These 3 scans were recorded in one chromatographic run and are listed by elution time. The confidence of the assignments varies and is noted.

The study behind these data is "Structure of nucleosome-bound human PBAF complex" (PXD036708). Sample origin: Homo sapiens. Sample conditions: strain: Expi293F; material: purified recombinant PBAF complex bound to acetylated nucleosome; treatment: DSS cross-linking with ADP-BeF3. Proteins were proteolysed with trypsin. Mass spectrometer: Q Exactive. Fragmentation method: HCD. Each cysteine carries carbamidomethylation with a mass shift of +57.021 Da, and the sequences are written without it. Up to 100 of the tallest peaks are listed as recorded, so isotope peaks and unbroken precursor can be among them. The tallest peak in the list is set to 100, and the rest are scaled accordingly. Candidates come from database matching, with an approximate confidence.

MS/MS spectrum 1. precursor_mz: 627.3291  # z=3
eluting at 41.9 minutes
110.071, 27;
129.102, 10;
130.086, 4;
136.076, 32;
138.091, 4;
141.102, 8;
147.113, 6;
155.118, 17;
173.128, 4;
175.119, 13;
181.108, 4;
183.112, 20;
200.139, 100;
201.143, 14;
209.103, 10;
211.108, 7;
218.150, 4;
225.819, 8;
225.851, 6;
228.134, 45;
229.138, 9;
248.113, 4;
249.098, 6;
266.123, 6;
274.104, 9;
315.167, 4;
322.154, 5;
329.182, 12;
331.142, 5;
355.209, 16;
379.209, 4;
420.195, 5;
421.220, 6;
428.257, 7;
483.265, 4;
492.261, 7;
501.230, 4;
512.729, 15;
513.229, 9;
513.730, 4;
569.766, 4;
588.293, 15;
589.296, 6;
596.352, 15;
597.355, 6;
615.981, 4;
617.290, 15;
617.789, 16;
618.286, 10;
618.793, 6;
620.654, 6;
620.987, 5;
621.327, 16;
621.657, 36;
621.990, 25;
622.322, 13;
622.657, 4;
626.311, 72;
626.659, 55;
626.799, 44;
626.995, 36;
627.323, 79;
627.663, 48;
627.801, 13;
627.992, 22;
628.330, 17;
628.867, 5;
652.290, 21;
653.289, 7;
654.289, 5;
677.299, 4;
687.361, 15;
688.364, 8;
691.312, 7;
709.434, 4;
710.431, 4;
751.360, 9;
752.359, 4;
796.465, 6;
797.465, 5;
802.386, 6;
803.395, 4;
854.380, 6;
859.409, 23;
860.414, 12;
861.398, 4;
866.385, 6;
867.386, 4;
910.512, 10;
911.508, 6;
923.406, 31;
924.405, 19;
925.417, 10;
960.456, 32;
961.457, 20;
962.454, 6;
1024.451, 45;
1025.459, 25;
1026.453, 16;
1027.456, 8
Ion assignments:
147.113: y1
218.150: y2
355.209: y3
483.265: y4
596.352: y5
709.434: y6
796.465: y7
910.512: y8
129.102: y1-H2O
130.086: y1-NH3
200.139: y2-H2O
420.195: b3-NH3
677.299: b5-NH3
621.327: parent-H2O+++
621.657: parent-NH3+++
315.167: internal LNS
379.209: internal LQH
110.071: immonium H
136.076: immonium Y
201.143: y2-H2O 13C
597.355: y5 13C
621.990: parent-NH3+++ 13C
622.322: parent-NH3+++ 13C2
622.657: parent-NH3+++ 13C3
797.465: y7 13C
911.508: y8 13C
First choice: (+43.01)-QKHQEYLNSILQHAK 30% / QK(+43.01)HQEYLNSILQHAK 5%

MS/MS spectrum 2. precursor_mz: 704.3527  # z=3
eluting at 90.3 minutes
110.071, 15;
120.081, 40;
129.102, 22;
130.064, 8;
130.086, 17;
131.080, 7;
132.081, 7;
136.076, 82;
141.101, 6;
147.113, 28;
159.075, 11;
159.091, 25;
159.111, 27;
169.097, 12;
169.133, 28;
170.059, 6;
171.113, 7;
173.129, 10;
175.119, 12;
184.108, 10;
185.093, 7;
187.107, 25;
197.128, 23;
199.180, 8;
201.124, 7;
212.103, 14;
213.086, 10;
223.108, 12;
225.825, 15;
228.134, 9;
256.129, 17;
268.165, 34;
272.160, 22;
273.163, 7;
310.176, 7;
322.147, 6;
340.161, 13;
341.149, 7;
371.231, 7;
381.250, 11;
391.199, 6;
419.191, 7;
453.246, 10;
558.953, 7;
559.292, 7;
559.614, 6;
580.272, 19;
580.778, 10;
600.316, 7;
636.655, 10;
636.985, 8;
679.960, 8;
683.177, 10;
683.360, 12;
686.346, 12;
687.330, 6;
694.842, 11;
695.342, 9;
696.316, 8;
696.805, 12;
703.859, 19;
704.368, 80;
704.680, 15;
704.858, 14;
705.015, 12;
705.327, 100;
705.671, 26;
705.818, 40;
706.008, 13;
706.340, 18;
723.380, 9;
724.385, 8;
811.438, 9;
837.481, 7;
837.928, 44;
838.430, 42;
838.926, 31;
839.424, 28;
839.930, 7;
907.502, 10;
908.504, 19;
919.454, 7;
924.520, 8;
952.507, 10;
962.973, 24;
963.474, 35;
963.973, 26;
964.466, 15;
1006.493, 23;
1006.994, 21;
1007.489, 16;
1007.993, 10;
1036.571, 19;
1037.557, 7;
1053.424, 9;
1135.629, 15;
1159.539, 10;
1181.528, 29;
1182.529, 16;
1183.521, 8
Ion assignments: no assignments
First choice: unknown

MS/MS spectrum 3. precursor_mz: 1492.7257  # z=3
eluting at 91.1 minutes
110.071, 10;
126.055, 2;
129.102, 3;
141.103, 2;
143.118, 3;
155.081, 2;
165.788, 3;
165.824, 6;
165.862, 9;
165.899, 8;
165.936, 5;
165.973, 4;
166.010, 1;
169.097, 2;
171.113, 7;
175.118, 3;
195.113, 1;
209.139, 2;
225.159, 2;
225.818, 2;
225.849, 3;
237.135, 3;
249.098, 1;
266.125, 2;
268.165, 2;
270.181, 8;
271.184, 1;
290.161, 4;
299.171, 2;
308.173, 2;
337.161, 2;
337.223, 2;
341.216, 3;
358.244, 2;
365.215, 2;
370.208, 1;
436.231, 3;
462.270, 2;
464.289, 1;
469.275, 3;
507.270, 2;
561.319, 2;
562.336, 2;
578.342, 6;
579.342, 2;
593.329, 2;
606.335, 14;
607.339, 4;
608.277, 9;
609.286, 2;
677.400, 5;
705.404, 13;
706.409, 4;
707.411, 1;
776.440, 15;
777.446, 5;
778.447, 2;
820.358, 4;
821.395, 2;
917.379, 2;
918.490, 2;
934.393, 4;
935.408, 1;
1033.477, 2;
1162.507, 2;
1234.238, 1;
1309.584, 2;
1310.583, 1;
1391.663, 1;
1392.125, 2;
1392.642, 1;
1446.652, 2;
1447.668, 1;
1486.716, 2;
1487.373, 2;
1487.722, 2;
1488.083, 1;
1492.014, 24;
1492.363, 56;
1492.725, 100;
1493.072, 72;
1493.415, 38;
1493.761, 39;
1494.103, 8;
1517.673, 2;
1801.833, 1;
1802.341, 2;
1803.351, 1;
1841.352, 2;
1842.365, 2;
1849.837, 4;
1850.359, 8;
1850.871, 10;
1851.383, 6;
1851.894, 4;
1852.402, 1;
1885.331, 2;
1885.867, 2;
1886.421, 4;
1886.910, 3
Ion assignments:
175.118: y1
608.277: y5
820.358: y7
934.393: y8
1033.477: y9
1162.507: y10
1309.584: y11
1446.652: y12
1517.673: y13
1801.833: y31++
1885.867: y33++
171.113: b2
270.181: b3
341.216: b4
469.275: b5
606.335: b6
705.404: b7
776.440: b8
917.379: y8-NH3
1841.352: y32-H2O++
143.118: a2
578.342: a6
1486.716: parent-NH3+++
141.103: internal AP-CO
155.081: internal PG
169.097: internal AP
195.113: internal PP
209.139: internal HV-CO
237.135: internal HV
266.125: internal QH
268.165: internal VAP
299.171: internal VAQ
308.173: internal HVA
337.161: internal AQH
365.215: internal VAPP
436.231: internal VAQH
462.270: internal PPPGI
464.289: internal PPGIV
593.329: internal PPGIVE
110.071: immonium H
271.184: b3 13C
579.342: a6 13C
607.339: b6 13C
609.286: y5 13C
706.409: b7 13C
707.411: b7 13C2
777.446: b8 13C
778.447: b8 13C2
1310.583: y11 13C
1802.341: y31++ 13C
First choice: AVVAQHVAPPPGIVEIDSEKFACQWLN(+0.98)AHFEVNPDCSVSR picked at isotope +1 75% / AVVAQHVAPPPGIVEIDSEKFACQ(+0.98)WLNAHFEVNPDCSVSR picked at isotope +1 15%